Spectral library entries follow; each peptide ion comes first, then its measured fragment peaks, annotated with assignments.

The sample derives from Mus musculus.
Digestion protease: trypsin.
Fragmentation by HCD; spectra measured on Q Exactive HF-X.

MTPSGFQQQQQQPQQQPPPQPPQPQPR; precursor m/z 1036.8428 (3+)
1871.856 : 8
1870.818 : 5 <b16>
1853.808 : 4 <b16-NH3>
1719.857 : 4
1494.776 : 3 <y13>
1389.627 : 20 <b12>
1373.583 : 5
1372.599 : 9 <b12-NH3>
1371.605 : 5 <b12-H2O>
1366.703 : 7 <y12>
1349.677 : 4 <y12-NH3>
1318.752 : 4
1317.731 : 6
1261.547 : 6 <b11>
1259.683 : 4
1244.538 : 4 <b11-NH3>
1238.666 : 100 <y11>
1233.566 : 4 <a11>
1232.619 : 4
1173.037 : 3
1172.552 : 4
1158.538 : 5
1157.517 : 9
1141.614 : 27 <y10>
1140.526 : 4
1133.496 : 5 <b10>
1108.015 : 4
1064.489 : 4
1046.507 : 3
1045.549 : 7
1044.566 : 15 <y9>
1031.490 : 5
1030.821 : 3 <precursor-H2O+++>
1030.505 : 6
1030.188 : 5
1029.461 : 5
1005.442 : 7 <b9>
937.975 : 6
935.922 : 3
901.422 : 6
877.375 : 3 <b8>
860.437 : 6 <y15++>
851.929 : 5 <y15-NH3++>
819.449 : 33 <y7>
773.360 : 4
722.384 : 5 <y6>
645.298 : 4 <int PSGFQQ>
619.836 : 58 <y11++>
571.311 : 21 <y10++>
522.781 : 4 <y9++>
497.284 : 8 <y4>
482.236 : 25 <int QQQP>
465.209 : 6
420.224 : 10 <int QPPP>
410.226 : 13 <y7++>
385.183 : 4 <int QQQ>
371.204 : 5
354.178 : 11 <int QQP>
323.171 : 5 <int QPP>
302.807 : 4
272.170 : 3 <y2>
257.124 : 5 <int QQ>
240.098 : 3
226.119 : 11 <int QP>
Certainty: 99%

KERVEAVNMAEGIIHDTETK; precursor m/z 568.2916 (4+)
1213.596 : 18 <y11>
1142.556 : 19 <y10>
1013.524 : 46 <y9>
966.446 : 11
943.000 : 28
926.505 : 31 <b8>
909.469 : 17 <b8-NH3>
867.407 : 11
862.409 : 17
843.417 : 80 <y7>
827.947 : 16
812.462 : 32 <b7>
795.437 : 13 <b7-NH3>
784.460 : 16
766.367 : 13
731.354 : 41
730.338 : 100 <y6>
729.843 : 15 <y13++>
714.384 : 19
713.397 : 47 <b6>
700.372 : 18
696.359 : 28 <b6-NH3>
685.390 : 12
673.331 : 27 <y12++ isotope>
672.827 : 25 <y12++>
660.416 : 15
657.823 : 29 <b12++>
649.310 : 14 <b12-NH3++>
647.309 : 13
642.353 : 11 <b5>
629.321 : 18 <b11++>
625.323 : 12 <b5-NH3>
607.304 : 57 <y11++>
593.278 : 43 <y5>
577.276 : 13
571.786 : 17 <y10++>
564.288 : 24
564.032 : 12 <precursor-NH3++++>
562.775 : 13 <y10-H2O++>
529.277 : 24 <b9++>
507.267 : 20 <y9++>
491.275 : 19
478.249 : 24 <y4>
463.756 : 45 <b8++>
455.240 : 31 <b8-NH3++>
422.214 : 46 <y7++>
407.226 : 11
406.732 : 27 <b7++>
392.737 : 56
384.225 : 14
365.672 : 37 <y6++>
357.200 : 22 <b6++>
343.201 : 24
319.140 : 14
313.167 : 11 <b5-NH3++>
253.091 : 12 <int HD>
251.151 : 11 <int IH>
248.160 : 62 <y2>
230.149 : 12 <a2>
218.095 : 19
201.087 : 11 <int EA>
187.144 : 32
173.092 : 22 <int EA-CO>
170.092 : 19
Certainty: 99%

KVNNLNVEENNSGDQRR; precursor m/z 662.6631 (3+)
1067.495 : 5
934.925 : 12
929.443 : 61 <y16++>
920.933 : 8 <y16-NH3++>
890.959 : 5
885.407 : 7
879.910 : 100 <y15++>
872.395 : 25
871.907 : 10
871.394 : 21 <y15-NH3++>
867.418 : 6
827.400 : 6
826.407 : 7
825.402 : 6
822.882 : 25 <y14++>
814.373 : 5 <y14-NH3++>
765.860 : 20 <y13++>
712.314 : 5
709.322 : 40 <y12++>
701.323 : 9 <y6-NH3>
683.376 : 5 <b6>
656.987 : 37 <precursor-NH3+++>
656.667 : 8 <precursor-H2O+++>
654.820 : 7
653.336 : 36
652.305 : 13 <y11++>
651.313 : 11
647.996 : 14
647.663 : 9
645.321 : 12
642.306 : 5
641.987 : 8
640.331 : 7
632.828 : 6
631.847 : 6
631.326 : 13 <y5>
611.324 : 6
602.776 : 10 <y10++>
602.319 : 5
599.300 : 7
598.803 : 6
598.309 : 17
595.969 : 12
538.250 : 9 <y9++>
527.244 : 10
473.723 : 6 <y8++>
459.279 : 15 <y3>
411.237 : 5
386.216 : 7
369.187 : 16
283.176 : 6
276.155 : 7
246.158 : 6
230.142 : 19 <y3++>
229.094 : 5 <int NN>
226.118 : 7
217.262 : 5
217.240 : 13
217.220 : 5
209.092 : 7
198.123 : 5
186.124 : 7
183.149 : 10
175.119 : 14 <y1>
Certainty: 99%